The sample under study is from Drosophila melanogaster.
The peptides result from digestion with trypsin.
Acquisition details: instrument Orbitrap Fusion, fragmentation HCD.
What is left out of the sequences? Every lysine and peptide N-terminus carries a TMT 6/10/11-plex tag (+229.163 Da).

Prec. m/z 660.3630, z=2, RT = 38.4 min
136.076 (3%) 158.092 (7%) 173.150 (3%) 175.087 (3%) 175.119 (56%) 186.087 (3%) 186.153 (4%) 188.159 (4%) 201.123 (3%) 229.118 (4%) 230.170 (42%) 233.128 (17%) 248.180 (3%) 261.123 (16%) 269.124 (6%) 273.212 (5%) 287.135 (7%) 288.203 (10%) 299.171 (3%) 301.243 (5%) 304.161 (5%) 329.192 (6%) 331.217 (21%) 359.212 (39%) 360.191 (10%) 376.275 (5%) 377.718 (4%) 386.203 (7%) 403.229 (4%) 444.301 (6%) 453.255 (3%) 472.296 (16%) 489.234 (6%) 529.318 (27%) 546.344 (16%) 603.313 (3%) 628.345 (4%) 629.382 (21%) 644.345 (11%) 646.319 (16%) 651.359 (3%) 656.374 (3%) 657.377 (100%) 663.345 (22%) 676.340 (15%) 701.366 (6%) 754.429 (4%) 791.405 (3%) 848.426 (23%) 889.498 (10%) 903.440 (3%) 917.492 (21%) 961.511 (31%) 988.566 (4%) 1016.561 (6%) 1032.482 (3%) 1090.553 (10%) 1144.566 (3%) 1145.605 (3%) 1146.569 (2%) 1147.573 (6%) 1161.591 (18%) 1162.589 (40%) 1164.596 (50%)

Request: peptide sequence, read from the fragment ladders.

The precursor ion (m/z 660.3630, charge 2+) has a neutral mass of 1318.711 Da.

y ladder as read from the C-terminus, with water plus a proton (19.018) as the base:
y1 175.119: +156.101 = R
y2 304.161: +129.042 = E
y3 403.229: +99.068 = V
y5 663.345: +260.116 = possibly L/I + M(+15.99), or P + Y (order not shown)
y6 791.405: +128.060 = Q
y7 848.426: +57.021 = G
y8 961.511: +113.085 = L/I
Subtract the last y ion from the whole peptide (MH+): 358.21 = E with the terminal +229.16

b series, read from the N-terminus, beginning at a proton (1.007):
b1 359.212: +358.205 = E with the terminal +229.16
b2 472.296: +113.084 = L/I
b3 529.318: +57.022 = G
b4 657.377: +128.059 = Q
b5 754.429: +97.052 = P
b6 917.492: +163.063 = Y
b7 1016.561: +99.069 = V
b8 1145.605: +129.044 = E
Subtract the last b ion from the whole peptide (MH+, less water): 156.10 = R

It matches ELGQPYVER, which is 1318.708 Da by calculation. Caveat: nothing in these steps tells L from I.

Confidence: very high, 99%
Fragment ions: y1 = 175.119; y2 = 304.161; y3 = 403.229; y5 = 663.345; y6 = 791.405; y7 = 848.426; y8 = 961.511; b1 = 359.212; b2 = 472.296; b3 = 529.318; b4 = 657.377; b5 = 754.429; b6 = 917.492; b7 = 1016.561; b8 = 1145.605; y1-NH3 = 158.092; y2-NH3 = 287.135; y3-NH3 = 386.203; y5-NH3 = 646.319; a1 = 331.217; a2 = 444.301; a4 = 629.382; a6 = 889.498; a7 = 988.566; parent-H2O^2 = 651.359; GQ internal = 186.087; VE-CO internal = 201.123; VE internal = 229.118; PY-CO internal = 233.128; PY internal = 261.123; LGQ internal = 299.171; PYV internal = 360.191; PYVE internal = 489.234; Imm-Y = 136.076; whole tag = 230.170